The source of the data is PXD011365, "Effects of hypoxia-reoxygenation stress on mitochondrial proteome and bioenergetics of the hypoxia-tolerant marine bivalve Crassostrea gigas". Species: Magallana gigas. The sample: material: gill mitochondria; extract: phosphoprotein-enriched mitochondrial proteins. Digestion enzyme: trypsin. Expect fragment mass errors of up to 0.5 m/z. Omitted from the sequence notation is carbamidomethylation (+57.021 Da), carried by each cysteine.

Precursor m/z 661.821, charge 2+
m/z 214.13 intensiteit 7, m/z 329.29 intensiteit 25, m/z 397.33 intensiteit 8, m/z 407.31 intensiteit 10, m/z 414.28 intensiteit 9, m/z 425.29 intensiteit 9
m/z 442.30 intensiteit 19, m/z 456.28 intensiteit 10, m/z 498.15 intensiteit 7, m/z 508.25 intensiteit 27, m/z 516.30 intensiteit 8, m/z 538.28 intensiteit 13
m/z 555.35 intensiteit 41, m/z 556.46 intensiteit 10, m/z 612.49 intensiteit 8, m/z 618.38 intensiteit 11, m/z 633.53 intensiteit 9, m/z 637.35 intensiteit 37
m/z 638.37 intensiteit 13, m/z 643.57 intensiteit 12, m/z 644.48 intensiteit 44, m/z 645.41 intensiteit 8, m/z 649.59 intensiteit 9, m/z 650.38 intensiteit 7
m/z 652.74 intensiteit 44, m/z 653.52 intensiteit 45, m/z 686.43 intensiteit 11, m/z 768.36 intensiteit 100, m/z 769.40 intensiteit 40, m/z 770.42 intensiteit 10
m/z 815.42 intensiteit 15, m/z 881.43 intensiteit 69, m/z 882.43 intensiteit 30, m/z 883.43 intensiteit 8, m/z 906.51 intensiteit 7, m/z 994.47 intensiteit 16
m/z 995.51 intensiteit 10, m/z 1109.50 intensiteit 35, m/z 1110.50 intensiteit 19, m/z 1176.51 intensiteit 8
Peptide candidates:
1. VNDLLMETMEK [99%]
PTMs: none
Calculated mass: 1321.6258 Da
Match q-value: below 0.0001
Neutral mass: 1321.627 Da
Residues whose order the peaks leave open: M9-E10
Fragment ions: {"y3 +MEK": 407.31, "y4 +T": 508.25, "y5 +E": 637.35, "y6 +M": 768.36, "y7 +L": 881.43, "y8 +L": 994.47, "y8^2": 498.15, "y9 +D": 1109.50, "y10^2 +N": 612.49, "b2 +VN": 214.13, "b3 +D": 329.29, "b4 +L": 442.30, "b5 +L": 555.35, "b6 +M": 686.43, "b7 +E": 815.42, "b10 +TME": 1176.51, "b4-NH3": 425.29, "b5-NH3": 538.28, "a4": 414.28, "precursor-H2O^2": 652.74, "b5 isotope": 556.46, "y5 isotope": 638.37, "y6 isotope": 769.40, "y7 isotope": 882.43, "y8 isotope": 995.51, "y9 isotope": 1110.50}